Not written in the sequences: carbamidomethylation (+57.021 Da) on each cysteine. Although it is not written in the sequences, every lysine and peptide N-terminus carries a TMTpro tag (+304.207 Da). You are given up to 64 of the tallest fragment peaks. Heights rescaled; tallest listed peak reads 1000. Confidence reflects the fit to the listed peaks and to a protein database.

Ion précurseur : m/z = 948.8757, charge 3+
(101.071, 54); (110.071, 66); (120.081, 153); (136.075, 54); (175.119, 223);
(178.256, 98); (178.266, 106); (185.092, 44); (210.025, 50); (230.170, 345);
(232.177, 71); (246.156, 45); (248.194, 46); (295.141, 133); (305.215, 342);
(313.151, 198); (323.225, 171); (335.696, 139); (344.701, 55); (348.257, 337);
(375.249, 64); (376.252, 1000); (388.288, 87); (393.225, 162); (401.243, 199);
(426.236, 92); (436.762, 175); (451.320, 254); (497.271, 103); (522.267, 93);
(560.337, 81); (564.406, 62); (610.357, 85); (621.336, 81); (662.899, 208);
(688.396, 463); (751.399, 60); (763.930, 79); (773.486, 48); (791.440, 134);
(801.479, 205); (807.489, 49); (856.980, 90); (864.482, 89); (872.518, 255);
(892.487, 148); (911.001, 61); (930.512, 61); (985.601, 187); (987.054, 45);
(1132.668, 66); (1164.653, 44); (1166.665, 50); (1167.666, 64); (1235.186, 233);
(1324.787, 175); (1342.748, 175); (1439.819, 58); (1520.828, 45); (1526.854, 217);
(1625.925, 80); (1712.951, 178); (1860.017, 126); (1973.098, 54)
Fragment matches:
| m/z | ion |
|---|---|
| 175.119 | y1 |
| 246.156 | y2 |
| 393.225 | y3 |
| 522.267 | y4 |
| 621.336 | y5 |
| 791.440 | y7 |
| 892.487 | y8 |
| 1324.787 | y9 |
| 662.899 | y9^2+ |
| 1439.819 | y10 |
| 1526.854 | y11 |
| 763.930 | y11^2+ |
| 1625.925 | y12 |
| 1712.951 | y13 |
| 856.980 | y13^2+ |
| 1860.017 | y14 |
| 930.512 | y14^2+ |
| 1973.098 | y15 |
| 987.054 | y15^2+ |
| 1235.186 | y20^2+ |
| 376.252 | b1 |
| 560.337 | b3 |
| 688.396 | b4 |
| 801.479 | b5 |
| 872.518 | b6 |
| 985.601 | b7 |
| 1132.668 | b8 |
| 1520.828 | b12 |
| 348.257 | a1 |
| 773.486 | a5 |
| 185.092 | PS internal |
| 295.141 | PSQ-H2O internal |
| 313.151 | PSQ internal |
| 426.236 | PSQL internal |
| 497.271 | PSQLA internal |
| 610.357 | PSQLAL internal |
| 101.071 | imm. Q |
| 120.081 | imm. F |
| 305.215 | whole tag |
Best hit: APSQLALFSVSDKTGLVEFAR, probability 99%
Molecular formula: C117[13C]14H212N28[15N]4O37
Bonds covered: 18 of 20
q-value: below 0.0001
Species: Mus musculus
Neutral mass: 2843.605 Da

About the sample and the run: Source species: Mus musculus. Experimental condition: material: heart. Digest: trypsin. The instrument in this experiment was Orbitrap Fusion Lumos; ions were fragmented by HCD.